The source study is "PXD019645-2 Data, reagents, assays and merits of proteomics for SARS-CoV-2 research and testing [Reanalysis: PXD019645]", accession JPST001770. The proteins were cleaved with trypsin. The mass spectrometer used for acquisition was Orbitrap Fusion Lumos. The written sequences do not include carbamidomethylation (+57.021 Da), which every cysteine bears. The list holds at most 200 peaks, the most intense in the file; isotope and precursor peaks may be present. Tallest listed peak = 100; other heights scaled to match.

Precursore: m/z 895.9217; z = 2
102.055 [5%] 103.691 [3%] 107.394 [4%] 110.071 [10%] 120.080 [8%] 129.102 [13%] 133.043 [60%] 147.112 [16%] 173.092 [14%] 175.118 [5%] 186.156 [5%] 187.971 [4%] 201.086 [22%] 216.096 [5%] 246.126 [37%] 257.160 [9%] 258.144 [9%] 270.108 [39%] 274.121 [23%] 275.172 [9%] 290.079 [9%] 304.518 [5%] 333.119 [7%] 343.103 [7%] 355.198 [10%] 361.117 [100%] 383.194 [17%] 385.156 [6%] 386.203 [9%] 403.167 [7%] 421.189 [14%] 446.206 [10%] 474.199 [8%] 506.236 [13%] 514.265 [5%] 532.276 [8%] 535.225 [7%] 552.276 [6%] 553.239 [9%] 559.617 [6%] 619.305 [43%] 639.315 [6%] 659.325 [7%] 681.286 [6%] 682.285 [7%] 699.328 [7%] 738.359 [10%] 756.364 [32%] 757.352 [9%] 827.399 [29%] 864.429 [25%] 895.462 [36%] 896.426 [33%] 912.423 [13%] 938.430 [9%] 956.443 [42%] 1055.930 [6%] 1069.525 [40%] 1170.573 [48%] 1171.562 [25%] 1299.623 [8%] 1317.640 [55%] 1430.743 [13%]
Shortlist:
#1 AECLFTLEAHSQEQK: 0.99
Modifications: only the fixed ones | Chemical formula: C76H119N21O27S | Theoretical neutral mass: 1789.8305 Da | Precursor error: -0.9 ppm | Share of listed intensity explained: 70% | Bond coverage: 12 of 14 | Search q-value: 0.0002 | Observed mass: 1789.829 Da
Peak annotations:
* 147.11 = y(1)
* 275.17 = y(2)
* 532.28 = y(4)
* 619.31 = y(5)
* 756.36 = y(6)
* 827.40 = y(7)
* 956.44 = y(8)
* 1069.53 = y(9)
* 1170.57 = y(10)
* 1317.64 = y(11)
* 659.33 = y(11)²⁺
* 201.09 = b(2)
* 361.12 = b(3)
* 474.20 = b(4)
* 129.10 = y(1)-H2O
* 257.16 = y(2)-H2O
* 258.14 = y(2)-NH3
* 386.20 = y(3)-H2O
* 514.27 = y(4)-H2O
* 738.36 = y(6)-H2O
* 938.43 = y(8)-H2O
* 1299.62 = y(11)-H2O
* 343.10 = b(3)-H2O
* 173.09 = a(2)
* 333.12 = a(3)
* 446.21 = a(4)
* 216.10 = internal-SQ
* 246.13 = internal-CL-CO
* 274.12 = internal-CL
* 290.08 = internal-EC
* 385.16 = internal-ECL-H2O
* 403.17 = internal-ECL
* 421.19 = internal-CLF
* 102.06 = imm. E
* 110.07 = imm. H
* 120.08 = imm. F
* 133.04 = imm. C(cam)